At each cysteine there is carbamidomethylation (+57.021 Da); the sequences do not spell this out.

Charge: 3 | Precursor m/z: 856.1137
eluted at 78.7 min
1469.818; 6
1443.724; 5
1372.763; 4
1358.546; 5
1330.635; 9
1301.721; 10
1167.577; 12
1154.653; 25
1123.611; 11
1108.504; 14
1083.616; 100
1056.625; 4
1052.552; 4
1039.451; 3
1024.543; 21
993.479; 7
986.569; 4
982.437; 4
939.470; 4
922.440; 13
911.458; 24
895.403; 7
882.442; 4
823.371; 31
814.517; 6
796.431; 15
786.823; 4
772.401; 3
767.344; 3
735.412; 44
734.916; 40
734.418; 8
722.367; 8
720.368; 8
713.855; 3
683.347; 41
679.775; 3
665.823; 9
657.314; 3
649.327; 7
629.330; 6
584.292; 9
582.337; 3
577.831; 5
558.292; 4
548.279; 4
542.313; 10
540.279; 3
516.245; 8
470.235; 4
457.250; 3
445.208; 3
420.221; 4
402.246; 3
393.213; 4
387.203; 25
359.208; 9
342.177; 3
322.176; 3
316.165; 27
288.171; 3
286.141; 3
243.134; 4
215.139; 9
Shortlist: {"RQSPLGNEGIDYLVLDIPEQGPR": "very strong, 99%"}
Mods: none
Mass error: +0.2 ppm
Explained intensity: 30%
Observed mass: 2565.319 Da
Order taken from the database: R1-L5, G6-E8, P18-E19, Q20-R23
Peak annotations: 286.141 internal GID, 342.177 y6++, 457.250 y4+, 470.235 b9++, 582.337 b5+, 584.292 b11++, 657.314 b12-NH3++, 665.823 b12++, 683.347 y6+, 713.855 b13-NH3++, 722.367 b13++, 796.431 y7+, 882.442 b8+, 911.458 y8+, 922.440 b9-NH3+, 939.470 b9+, 1024.543 y9+, 1052.552 b10+, 1123.611 y10+, 1167.577 b11+, 1330.635 b12+, 1443.724 b13+

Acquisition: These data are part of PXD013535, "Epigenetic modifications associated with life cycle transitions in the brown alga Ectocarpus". The biological material was derived from Ectocarpus siliculosus. Recorded for this sample: strain: Ec32; material: histones from isolated nuclei; extract: acid-extracted histones, SDS-PAGE gel band, protease digest. The digest was prepared with trypsin. Data were collected with HCD fragmentation on Q Exactive HF-X.